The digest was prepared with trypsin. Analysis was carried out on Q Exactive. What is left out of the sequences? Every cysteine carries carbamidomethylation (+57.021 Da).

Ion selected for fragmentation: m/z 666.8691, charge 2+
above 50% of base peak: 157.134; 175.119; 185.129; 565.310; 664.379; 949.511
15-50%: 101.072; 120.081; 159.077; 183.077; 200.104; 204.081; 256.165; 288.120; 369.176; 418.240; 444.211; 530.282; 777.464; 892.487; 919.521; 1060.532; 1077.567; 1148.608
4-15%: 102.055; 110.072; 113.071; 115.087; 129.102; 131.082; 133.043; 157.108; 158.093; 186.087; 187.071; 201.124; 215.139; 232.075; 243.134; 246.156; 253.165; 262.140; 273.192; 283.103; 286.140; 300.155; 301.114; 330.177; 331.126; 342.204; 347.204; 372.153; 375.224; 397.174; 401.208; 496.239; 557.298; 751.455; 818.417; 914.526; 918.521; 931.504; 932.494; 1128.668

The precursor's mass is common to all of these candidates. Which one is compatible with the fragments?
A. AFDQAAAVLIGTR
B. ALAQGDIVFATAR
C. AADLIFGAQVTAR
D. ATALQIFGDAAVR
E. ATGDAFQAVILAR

The peptide is ALAQGDIVFATAR (B). Match counts for b and y ions: 1 for A, 13 for B, 3 for C, 1 for D and 2 for E.

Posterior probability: 99%
Labelled peaks: 101.072 Imm-Q; 120.081 Imm-F; 157.108 y1-H2O; 157.134 a2; 158.093 y1-NH3; 175.119 y1; 185.129 b2; 186.087 int(QG); 200.104 int(AQ); 246.156 y2; 256.165 b3; 286.140 int(GDI); 301.114 int(QGD); 330.177 y3-NH3; 347.204 y3; 372.153 int(AQGD); 418.240 y4; 530.282 y10-H2O 2+; 565.310 y5; 664.379 y6; 777.464 y7; 892.487 y8; 931.504 y9-H2O; 949.511 y9; 1077.567 y10; 1148.608 y11